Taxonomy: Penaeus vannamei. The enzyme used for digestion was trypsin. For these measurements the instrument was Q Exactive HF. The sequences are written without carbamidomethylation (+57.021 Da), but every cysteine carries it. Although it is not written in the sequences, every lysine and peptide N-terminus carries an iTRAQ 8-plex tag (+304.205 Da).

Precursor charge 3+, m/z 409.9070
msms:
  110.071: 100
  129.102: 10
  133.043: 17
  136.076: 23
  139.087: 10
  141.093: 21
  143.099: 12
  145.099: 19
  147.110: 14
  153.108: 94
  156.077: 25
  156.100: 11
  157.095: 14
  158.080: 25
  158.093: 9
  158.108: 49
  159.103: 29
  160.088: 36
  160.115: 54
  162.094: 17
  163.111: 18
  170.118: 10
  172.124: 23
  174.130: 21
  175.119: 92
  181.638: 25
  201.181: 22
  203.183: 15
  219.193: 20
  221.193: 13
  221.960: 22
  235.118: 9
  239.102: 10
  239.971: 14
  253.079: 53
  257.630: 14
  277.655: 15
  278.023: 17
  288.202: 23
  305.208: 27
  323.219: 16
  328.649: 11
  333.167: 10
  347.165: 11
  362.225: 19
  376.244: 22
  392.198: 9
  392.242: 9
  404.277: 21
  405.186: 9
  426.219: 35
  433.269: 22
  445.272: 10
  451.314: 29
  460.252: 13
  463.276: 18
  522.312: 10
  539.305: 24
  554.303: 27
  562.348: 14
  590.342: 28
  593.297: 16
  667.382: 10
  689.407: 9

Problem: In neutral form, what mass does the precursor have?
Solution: Result 1226.699 Da; calc: (m/z − 1.00728) × 3.

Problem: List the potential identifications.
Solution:
1. VEGVIGHGR - very strong

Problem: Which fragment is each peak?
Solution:
immonium H 110.071
y1 175.119
y4 426.219
b3 590.342
y5 539.305
b1 404.277
a3 562.348
y1-NH3 158.093
b4 689.407

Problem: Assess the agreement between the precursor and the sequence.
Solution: Taking 409.9086 as the calculated m/z, the error equals -3.8 ppm.

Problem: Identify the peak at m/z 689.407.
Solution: You are looking at b4 at m/z 689.407, which corresponds to the first 4 residues (VEGV), charge 1+.